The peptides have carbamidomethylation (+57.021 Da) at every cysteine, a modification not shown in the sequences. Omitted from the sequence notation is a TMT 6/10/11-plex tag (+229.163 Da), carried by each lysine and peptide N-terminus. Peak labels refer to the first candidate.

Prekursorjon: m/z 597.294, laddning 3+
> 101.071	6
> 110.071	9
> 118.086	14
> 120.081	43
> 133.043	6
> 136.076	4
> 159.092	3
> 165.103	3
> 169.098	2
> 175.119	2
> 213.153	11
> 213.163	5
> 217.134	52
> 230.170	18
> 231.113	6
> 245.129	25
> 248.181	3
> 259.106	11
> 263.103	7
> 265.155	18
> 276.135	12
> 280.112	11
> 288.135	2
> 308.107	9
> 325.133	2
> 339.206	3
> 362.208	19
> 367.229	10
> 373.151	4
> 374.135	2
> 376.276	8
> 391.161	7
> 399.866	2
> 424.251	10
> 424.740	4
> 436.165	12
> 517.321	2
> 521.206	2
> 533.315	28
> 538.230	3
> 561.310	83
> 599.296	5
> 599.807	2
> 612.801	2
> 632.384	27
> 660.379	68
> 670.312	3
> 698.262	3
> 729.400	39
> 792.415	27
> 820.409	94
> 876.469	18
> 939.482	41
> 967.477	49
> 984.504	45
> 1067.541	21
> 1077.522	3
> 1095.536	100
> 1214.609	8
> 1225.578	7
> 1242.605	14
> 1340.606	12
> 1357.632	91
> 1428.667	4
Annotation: 1095.536 (b7) | 820.409 (b5) | 1357.632 (b9) | 561.310 (b3) | 660.379 (b4) | 217.134 (internal-PF-CO) | 967.477 (b6) | 120.081 (immonium F) | 939.482 (a6) | 533.315 (a3) | 632.384 (a4) | 792.415 (a5) | 245.129 (internal-PF) | 1067.541 (a7) | 362.208 (y3) | 265.155 (y2) | 230.170 (tag ion) | 118.086 (y1) | 1242.605 (b8) | 1340.606 (b9-NH3) | 276.135 (internal-FQ) | 436.165 (internal-CFQ) | 280.112 (internal-CF-CO) | 367.229 (b1) | 424.251 (b2) | 308.107 (internal-CF) | 110.071 (immonium H) | 1214.609 (a8) | 391.161 (internal-QFD) | 1225.578 (b8-NH3) | 263.103 (internal-FD) | 133.043 (immonium C(cam)) | 101.071 (immonium Q) | 1428.667 (b10) | 538.230 (internal-FQFD) | 670.312 (b9-H2O^2+) | 1077.522 (b7-H2O) | 612.801 (b8-H2O^2+) | 169.098 (internal-AP)
Best match: HGHVCFQFDAPFV
ID confidence: very strong
Calculated mass: 1788.8609 Da | Share of listed intensity explained: 84% | Bond coverage: 12 of 12 | Organism: Homo sapiens | Observed mass: 1788.860 Da | Order taken from the database: none

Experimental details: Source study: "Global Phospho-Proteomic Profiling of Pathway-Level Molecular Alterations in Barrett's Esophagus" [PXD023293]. Sample species: Homo sapiens. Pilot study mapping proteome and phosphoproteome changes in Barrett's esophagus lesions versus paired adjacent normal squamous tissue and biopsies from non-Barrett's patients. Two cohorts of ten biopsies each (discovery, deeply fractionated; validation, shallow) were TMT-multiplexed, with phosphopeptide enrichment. The sample: material: esophageal biopsy; multiplexed: Barrett's esophagus, paired adjacent normal and non-Barrett's control biopsies. The proteins had been digested by trypsin. Instrument used: Q Exactive HF-X. These are deconvoluted peaks, so an ion of higher charge, the precursor included, can appear at its 1+ m/z.